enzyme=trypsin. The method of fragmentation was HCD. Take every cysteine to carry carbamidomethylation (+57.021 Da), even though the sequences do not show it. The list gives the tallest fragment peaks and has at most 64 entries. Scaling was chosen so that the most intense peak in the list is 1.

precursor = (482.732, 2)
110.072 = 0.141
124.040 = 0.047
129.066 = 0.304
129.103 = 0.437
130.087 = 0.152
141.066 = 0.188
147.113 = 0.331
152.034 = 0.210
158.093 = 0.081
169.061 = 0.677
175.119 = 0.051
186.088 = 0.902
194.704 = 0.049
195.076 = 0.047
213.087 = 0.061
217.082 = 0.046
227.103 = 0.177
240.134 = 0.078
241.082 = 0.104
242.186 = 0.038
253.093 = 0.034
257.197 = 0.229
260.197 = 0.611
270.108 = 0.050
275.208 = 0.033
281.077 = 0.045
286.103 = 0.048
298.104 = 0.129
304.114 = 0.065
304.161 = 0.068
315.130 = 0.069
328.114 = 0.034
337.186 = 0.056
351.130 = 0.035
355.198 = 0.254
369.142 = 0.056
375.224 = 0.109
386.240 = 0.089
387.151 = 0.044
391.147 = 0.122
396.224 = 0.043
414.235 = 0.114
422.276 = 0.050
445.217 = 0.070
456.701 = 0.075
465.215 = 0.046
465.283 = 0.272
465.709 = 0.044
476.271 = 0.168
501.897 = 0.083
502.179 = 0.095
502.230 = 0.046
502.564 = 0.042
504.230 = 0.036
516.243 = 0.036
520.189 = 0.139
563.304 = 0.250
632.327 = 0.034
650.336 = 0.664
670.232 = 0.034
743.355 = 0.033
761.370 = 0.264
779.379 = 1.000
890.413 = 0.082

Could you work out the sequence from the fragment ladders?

Precursor at m/z 482.732 and 2+, hence neutral mass 963.449 Da.

Beginning at water plus a proton (19.018), read the y ions from the C-terminus:
y1 147.113: +128.095 = K
y2 260.197: +113.084 = L/I
y3 375.224: +115.027 = D
y4 476.271: +101.047 = T
y5 563.304: +87.033 = S
y6 650.336: +87.032 = S
y7 779.379: +129.043 = E
From the last y ion to the intact peptide (MH+): 185.08 = a mass that would fit A + N, or G + Q

The b ladder begins at 1.007 (a proton) and is read from the N-terminus:
b2 186.088: +185.081 = a mass that would fit A + N, or G + Q
b3 315.130: +129.042 = E

From these steps alone: [gap 185.081]ESSTDLK. Leu and Ile weigh the same, so both are written L.

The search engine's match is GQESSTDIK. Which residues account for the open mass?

Gap 185.081 -> GQ (185.080)
Calculated mass 963.451 Da; observed 963.449 Da.

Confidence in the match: very high
Peak annotations:
y(1)-H2O: 129.103
y(1)-NH3: 130.087
y(1): 147.113
a(2): 158.093
b(2)-NH3: 169.061
b(2): 186.088
internal ES: 217.082
y(2)-H2O: 242.186
y(2): 260.197
internal ESS-H2O: 286.103
b(3)-NH3: 298.104
internal ESS: 304.114
b(3): 315.130
y(3): 375.224
internal SSTD: 391.147
y(8)-H2O(2+): 445.217
y(4): 476.271
y(5): 563.304
y(6)-H2O: 632.327
y(6): 650.336
y(7)-H2O: 761.370
y(7): 779.379
y(8)-NH3: 890.413